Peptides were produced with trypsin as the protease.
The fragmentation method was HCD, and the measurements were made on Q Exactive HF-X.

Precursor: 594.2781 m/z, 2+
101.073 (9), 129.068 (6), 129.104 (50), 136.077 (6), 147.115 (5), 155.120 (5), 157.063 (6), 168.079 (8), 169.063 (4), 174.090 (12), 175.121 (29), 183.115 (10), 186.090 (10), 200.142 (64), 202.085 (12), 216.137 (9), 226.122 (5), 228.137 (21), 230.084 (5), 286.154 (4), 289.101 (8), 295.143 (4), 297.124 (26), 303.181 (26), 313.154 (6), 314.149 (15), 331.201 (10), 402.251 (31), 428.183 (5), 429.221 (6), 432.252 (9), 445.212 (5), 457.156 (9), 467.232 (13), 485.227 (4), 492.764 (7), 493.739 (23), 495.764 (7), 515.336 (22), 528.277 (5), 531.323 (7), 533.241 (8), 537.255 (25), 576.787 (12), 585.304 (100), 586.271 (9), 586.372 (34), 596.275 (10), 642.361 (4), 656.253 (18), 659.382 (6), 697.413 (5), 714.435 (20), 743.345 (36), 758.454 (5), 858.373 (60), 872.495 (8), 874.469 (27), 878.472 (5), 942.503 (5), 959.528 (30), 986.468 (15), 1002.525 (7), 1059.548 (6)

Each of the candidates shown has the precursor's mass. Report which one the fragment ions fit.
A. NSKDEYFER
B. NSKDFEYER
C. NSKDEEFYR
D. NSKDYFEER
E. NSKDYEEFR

NSKDFEYER, candidate B.

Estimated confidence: 99%
Peak labels:
858.373: y6+
743.345: y5+
175.121: y1+
537.255: y8++
493.739: y7++
986.468: y7+
467.232: y3+
202.085: b2+
174.090: a2+
596.275: y4+
313.154: b3-NH3+
136.077: imm(Y)
445.212: b4+
428.183: b4-NH3+
286.154: y2-H2O+
485.227: y7-NH3++